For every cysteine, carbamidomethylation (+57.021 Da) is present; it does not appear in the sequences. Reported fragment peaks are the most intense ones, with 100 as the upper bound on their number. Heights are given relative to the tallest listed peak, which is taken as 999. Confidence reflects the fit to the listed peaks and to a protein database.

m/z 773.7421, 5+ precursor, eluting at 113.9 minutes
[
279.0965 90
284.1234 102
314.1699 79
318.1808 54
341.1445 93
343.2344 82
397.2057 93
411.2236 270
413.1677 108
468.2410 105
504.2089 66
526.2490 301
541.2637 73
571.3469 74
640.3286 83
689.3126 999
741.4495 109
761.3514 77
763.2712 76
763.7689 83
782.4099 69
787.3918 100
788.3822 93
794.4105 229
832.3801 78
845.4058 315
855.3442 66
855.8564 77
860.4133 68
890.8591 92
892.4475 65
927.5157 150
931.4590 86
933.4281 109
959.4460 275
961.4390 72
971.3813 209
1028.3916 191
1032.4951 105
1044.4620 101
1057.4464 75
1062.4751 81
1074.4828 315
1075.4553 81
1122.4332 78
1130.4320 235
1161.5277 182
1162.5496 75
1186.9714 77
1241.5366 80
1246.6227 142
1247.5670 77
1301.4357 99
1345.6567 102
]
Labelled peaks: 411.2236 is y_3 +YTK; 526.2490 is y_4 +D; 689.3126 is y_5 +Y; 788.3822 is y_6 +V; 845.4058 is y_7 +G; 959.4460 is y_8 +N; 1074.4828 is y_9 +D; 855.3442 is y_14²⁺; 890.8591 is y_15²⁺ +A; 1028.3916 is y_17²⁺ +DC; 1130.4320 is y_19²⁺ +GF; 1186.9714 is y_20²⁺ +L; 314.1699 is b_3 +AIE; 1345.6567 is b_13; 1057.4464 is y_9-NH3; 397.2057 is b_4-H2O; 468.2410 is b_5-H2O; 794.4105 is b_15-H2O²⁺; 279.0965 is int YD; 284.1234 is int PGE; 318.1808 is int FLG; 413.1677 is int PGEE
Proposed sequence: AIETAGYKPGEEVFLGFDCASSEFYDNGVYDYTK with a sodium ion in place of a proton (+21.982 Da) (unlocalised), low
Measured neutral mass: 3863.674 Da

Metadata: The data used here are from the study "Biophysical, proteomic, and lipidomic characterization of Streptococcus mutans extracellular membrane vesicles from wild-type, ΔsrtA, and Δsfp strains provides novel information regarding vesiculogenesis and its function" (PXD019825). Species: Streptococcus mutans serotype C. Sample conditions: material: cytoplasmic membrane; medium: Terleckyj defined medium; genotype: srtA deletion. Digested with trypsin. Instrument for these spectra: Q Exactive HF.